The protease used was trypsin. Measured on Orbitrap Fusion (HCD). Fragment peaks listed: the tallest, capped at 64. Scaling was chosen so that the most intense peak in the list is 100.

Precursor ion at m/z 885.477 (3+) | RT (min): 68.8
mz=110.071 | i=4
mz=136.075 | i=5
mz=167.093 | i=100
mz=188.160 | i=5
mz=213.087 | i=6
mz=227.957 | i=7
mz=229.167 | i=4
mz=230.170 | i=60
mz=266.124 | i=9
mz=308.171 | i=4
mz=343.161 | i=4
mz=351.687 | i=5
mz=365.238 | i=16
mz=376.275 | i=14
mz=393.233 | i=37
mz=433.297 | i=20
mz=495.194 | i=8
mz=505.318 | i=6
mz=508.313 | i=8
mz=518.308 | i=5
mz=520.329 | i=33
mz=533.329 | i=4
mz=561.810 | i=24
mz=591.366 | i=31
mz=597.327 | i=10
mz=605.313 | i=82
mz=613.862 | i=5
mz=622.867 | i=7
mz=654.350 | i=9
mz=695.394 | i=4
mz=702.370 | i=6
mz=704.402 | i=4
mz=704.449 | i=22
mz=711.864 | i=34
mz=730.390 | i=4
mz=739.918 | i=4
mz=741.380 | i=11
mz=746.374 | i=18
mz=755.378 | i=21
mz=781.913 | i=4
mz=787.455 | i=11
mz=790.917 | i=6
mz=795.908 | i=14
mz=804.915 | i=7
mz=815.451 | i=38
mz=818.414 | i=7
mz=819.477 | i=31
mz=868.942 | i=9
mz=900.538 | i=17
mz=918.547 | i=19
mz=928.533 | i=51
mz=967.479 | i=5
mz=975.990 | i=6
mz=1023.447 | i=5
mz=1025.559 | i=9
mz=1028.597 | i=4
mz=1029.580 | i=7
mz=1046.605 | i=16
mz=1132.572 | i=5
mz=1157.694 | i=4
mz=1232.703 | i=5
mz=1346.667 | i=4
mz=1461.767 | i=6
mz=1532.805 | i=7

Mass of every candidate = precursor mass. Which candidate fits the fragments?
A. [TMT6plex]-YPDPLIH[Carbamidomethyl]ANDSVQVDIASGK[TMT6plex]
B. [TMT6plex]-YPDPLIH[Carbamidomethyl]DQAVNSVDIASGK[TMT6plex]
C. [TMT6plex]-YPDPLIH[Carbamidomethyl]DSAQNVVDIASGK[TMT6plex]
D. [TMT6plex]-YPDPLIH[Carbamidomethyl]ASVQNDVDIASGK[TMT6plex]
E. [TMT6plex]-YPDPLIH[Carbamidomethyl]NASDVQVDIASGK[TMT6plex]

A, peptide [TMT6plex]-YPDPLIH[Carbamidomethyl]ANDSVQVDIASGK[TMT6plex]. Matches among the b and y ions: 25 for A, 17 for B, 17 for C, 19 for D and 21 for E.

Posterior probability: 0.90
Matched peaks:
immonium H 110.071
immonium Y 136.075
int(PD) 213.087
cleaved tag 230.170
int(H[Carbamidomethyl]A) 266.124
int(IH[Carbamidomethyl]) 308.171
int(QVD) 343.161
a1 365.238
y1 376.275
b1 393.233
y2 433.297
int(H[Carbamidomethyl]AND) 495.194
int(PLIH[Carbamidomethyl]) 518.308
y3 520.329
b7^2+ 561.810
y4 591.366
b8^2+ 597.327
b3 605.313
b9^2+ 654.350
b4 702.370
y5 704.449
b10^2+ 711.864
int(PDPLIH[Carbamidomethyl]) 730.390
b11-18^2+ 746.374
b11^2+ 755.378
a5 787.455
b12-18^2+ 795.908
b12^2+ 804.915
b5 815.451
y6 819.477
b13^2+ 868.942
y7-18 900.538
y7 918.547
b6 928.533
b15-17^2+ 967.479
b15^2+ 975.990
y17^2+ 1025.559
y8-18 1028.597
y8-17 1029.580
y8 1046.605
y10 1232.703
y12 1461.767
y13 1532.805